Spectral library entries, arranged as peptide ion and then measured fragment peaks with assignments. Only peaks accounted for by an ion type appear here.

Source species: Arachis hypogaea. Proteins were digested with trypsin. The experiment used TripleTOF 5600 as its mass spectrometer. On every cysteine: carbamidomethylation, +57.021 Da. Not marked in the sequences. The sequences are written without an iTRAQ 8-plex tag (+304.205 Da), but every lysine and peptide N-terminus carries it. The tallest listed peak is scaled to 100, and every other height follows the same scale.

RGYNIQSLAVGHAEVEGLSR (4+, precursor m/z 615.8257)
110.071: 100 immonium H
136.076: 29 immonium Y
158.092: 15 y1-NH3
175.120: 30 y1
251.161: 16 b2-NH3 2+
432.253: 33 y4
553.299: 57 b7-H2O 2+
561.295: 16 y5
609.841: 19 b8-H2O 2+
660.373: 45 y6
789.408: 43 y7
795.445: 30 b4
860.463: 22 y8
1008.588: 17 a6
1036.570: 45 b6
1105.615: 16 b7-H2O
1123.607: 74 b7
1236.702: 45 b8
1307.735: 54 b9
1463.828: 26 b11
Confidence: 99%

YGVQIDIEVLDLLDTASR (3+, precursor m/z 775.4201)
136.077: 38 immonium Y
158.092: 24 y1-NH3
175.121: 50 y1
305.211: 43 tag ion
333.184: 24 y3
434.230: 49 y4
468.279: 57 b1
525.300: 78 b2
549.255: 65 y5
596.366: 44 a3
624.355: 36 b3
662.340: 78 y6
752.426: 100 b4
865.495: 31 b5
890.454: 95 y8
980.530: 22 b6
1003.530: 69 y9
1093.607: 45 b7
1222.652: 52 b8
1231.645: 26 y11
1459.775: 22 y13
Confidence: 99%

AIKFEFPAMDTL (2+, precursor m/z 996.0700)
169.097: 20 internal-PA
233.148: 14 y2
305.209: 19 tag ion
330.166: 8 y3-H2O
376.248: 100 b1
415.160: 40 internal-PAMD
461.330: 11 a2
489.332: 36 b2
647.305: 95 y6
794.383: 21 y7
879.982: 86 b10 2+
921.514: 8 b11-H2O 2+
921.634: 16 b3
930.508: 31 b11 2+
987.059: 9 precursor-H2O 2+
987.543: 9 precursor-NH3 2+
1068.708: 11 b4
1169.738: 9 a5
1197.732: 94 b5
1316.812: 31 a6
1344.824: 32 b6
1441.838: 21 b7
1484.893: 8 a8
1512.896: 87 b8
1643.936: 48 b9
Confidence: 99%

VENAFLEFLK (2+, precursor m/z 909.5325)
305.213: 4 tag ion
404.277: 10 b1
451.310: 8 y1
533.328: 5 b2
564.398: 3 y2
647.370: 6 b3
718.410: 7 b4
865.481: 6 b5
900.516: 4 precursor-H2O 2+
978.552: 5 b6
1107.584: 7 b7
1254.674: 4 b8
1818.059: 100 precursor
Confidence: 99%